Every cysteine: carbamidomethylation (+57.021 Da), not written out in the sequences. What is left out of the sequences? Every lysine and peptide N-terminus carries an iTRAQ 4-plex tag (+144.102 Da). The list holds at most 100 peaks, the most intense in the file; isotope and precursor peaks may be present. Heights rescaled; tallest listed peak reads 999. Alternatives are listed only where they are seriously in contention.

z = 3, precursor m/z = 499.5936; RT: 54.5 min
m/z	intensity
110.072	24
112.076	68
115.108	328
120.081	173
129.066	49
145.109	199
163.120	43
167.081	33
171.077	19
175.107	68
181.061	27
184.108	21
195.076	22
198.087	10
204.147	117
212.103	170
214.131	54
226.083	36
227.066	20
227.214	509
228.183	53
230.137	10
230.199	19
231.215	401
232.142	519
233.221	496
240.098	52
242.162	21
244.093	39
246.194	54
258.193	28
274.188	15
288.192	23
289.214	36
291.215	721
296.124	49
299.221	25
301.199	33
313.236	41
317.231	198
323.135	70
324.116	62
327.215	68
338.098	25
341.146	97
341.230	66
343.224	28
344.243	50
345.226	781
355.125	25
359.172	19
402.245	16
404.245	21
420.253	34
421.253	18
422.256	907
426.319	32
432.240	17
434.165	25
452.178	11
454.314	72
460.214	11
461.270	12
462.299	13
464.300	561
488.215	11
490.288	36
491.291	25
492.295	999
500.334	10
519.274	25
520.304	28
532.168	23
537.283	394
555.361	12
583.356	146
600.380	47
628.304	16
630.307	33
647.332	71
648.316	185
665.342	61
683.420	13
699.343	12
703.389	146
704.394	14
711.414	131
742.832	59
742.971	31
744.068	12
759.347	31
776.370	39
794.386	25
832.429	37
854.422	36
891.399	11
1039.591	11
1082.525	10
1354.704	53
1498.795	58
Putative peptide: SIFPNEQDMK (confidence 0.99)
Elemental formula: C60[13C]6H105N15[15N]2O20S
Calculated monoisotopic mass: 1495.7584 Da
Bond coverage: 8 of 9
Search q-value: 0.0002
Neutral mass: 1495.759 Da
Residues whose order the peaks leave open: P4-N5
Fragment assignments:
291.215	y_1
422.256	y_2
537.283	y_3
665.342	y_4
794.386	y_5
232.142	b_1
345.226	b_2
492.295	b_3
703.389	b_5
832.429	b_6
274.188	y_1-17
404.245	y_2-18
519.274	y_3-18
647.332	y_4-18
648.316	y_4-17
776.370	y_5-18
891.399	y_6-17
327.215	b_2-18
204.147	a_1
317.231	a_2
464.300	a_3
184.108	PN-28 internal
212.103	PN internal
226.083	NE-18 internal
244.093	NE internal
323.135	PNE-18 internal
341.146	PNE internal
359.172	FPN internal
488.215	FPNE internal
120.081	Imm-F
145.109	tag ion
115.108	tag reporter
704.394	b_5 13C

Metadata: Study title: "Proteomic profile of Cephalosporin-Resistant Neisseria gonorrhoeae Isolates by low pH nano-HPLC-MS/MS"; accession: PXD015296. Species of origin: Neisseria gonorrhoeae. The sample: material: cells; medium: GC agar; time: 20 h growth; extract: whole-cell lysate, tryptic peptides; itraq channels: reference strain ATCC 49226 (114) and three cephalosporin-resistant clinical isolates (115, 116, 117). Digestion was done with trypsin. MS/MS acquired on Q Exactive.